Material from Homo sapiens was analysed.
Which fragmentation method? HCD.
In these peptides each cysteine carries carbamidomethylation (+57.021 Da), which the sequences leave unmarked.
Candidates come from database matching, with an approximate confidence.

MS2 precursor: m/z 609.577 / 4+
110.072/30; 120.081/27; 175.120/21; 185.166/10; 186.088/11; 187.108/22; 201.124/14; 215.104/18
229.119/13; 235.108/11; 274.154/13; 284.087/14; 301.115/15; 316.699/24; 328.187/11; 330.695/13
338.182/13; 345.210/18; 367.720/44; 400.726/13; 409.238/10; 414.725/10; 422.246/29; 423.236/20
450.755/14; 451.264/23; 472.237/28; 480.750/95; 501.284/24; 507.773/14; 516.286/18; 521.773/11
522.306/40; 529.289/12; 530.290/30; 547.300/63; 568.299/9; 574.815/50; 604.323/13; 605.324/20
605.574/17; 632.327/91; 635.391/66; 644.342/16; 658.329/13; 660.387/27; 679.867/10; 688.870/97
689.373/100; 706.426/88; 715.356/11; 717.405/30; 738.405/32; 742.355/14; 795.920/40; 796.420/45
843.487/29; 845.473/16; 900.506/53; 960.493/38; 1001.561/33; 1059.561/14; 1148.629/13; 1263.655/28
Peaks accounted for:
175.12 → y1
338.18 → y2
451.26 → y3
522.31 → y4
635.39 → y5
706.43 → y6
843.49 → y7
422.25 → y7++
900.51 → y8
450.76 → y8++
1001.56 → y9
501.28 → y9++
1148.63 → y10
574.82 → y10++
1263.66 → y11
632.33 → y11++
688.87 → y12++
738.41 → y13++
795.92 → y14++
547.30 → b4
274.15 → b4++
660.39 → b5
330.70 → b5++
717.41 → b6
845.47 → b7
423.24 → b7++
960.49 → b8
480.75 → b8++
1059.56 → b9
530.29 → b9++
644.34 → b11++
679.87 → y12-H2O++
529.29 → b4-H2O
414.73 → b7-NH3++
472.24 → b8-NH3++
521.77 → b9-NH3++
605.32 → prec-NH3++++
186.09 → internal GQ
187.11 → internal DV-CO
201.12 → internal DL-CO
215.10 → internal DV
229.12 → internal DL
301.12 → internal GQD
328.19 → internal DVI
110.07 → imm H
120.08 → imm F
605.57 → prec-NH3++++ M+1
689.37 → y12++ M+1
796.42 → y14++ M+1
Match: RKFDLGQDVIDFTGHALALYR
Certainty: 99%
Calculated monoisotopic mass: 2434.2757 Da
Intensity explained: 87%
Cleavages seen: 17 of 20
Protein match: Rab GDP dissociation inhibitor alpha (GDI1, P31150)
Protein positions: 173-193
Protein's organism: Homo sapiens